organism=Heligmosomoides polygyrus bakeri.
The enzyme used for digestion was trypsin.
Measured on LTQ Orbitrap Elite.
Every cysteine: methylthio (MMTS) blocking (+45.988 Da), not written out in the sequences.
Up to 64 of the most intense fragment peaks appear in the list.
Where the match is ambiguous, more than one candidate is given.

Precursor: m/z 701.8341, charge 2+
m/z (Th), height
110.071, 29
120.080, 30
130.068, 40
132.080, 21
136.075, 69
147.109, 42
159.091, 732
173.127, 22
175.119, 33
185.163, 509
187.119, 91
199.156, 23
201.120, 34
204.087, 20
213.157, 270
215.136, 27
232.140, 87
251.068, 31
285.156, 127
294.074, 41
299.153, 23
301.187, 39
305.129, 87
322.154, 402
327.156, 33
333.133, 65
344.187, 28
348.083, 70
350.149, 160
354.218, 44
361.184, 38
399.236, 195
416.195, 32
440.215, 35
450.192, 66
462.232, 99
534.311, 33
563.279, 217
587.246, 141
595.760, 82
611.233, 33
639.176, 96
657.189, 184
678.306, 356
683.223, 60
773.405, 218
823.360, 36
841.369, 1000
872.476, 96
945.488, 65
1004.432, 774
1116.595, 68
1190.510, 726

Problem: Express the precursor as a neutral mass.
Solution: Evaluating 2 × (m/z − 1.00728) gives 1401.654 Da.

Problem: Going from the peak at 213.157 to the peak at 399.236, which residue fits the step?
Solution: The residue matching the gap of 186.079 is tryptophan (W), residue mass 186.079.

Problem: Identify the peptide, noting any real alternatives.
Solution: LVWYYDTTEGR
Estimated confidence: near certain
Not ruled out: none found

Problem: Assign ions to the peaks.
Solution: 136.075 is Y immonium; 159.091 is W immonium; 175.119 is y1; 185.163 is a2; 213.157 is b2; 232.140 is y2; 322.154 is int. WY-CO; 350.149 is int. WY; 361.184 is y3; 399.236 is b3; 462.232 is y4; 563.279 is y5; 587.246 is y9-NH3^2+; 595.760 is y9^2+; 678.306 is y6; 823.360 is y7-H2O; 841.369 is y7; 1004.432 is y8; 1190.510 is y9
Probably co-isolated: ANVMLVPEDATIK/2 at m/z 700.88, with 285.156 is b3; 416.195 is b4; 773.405 is y7; 872.476 is y8; 1116.595 is y10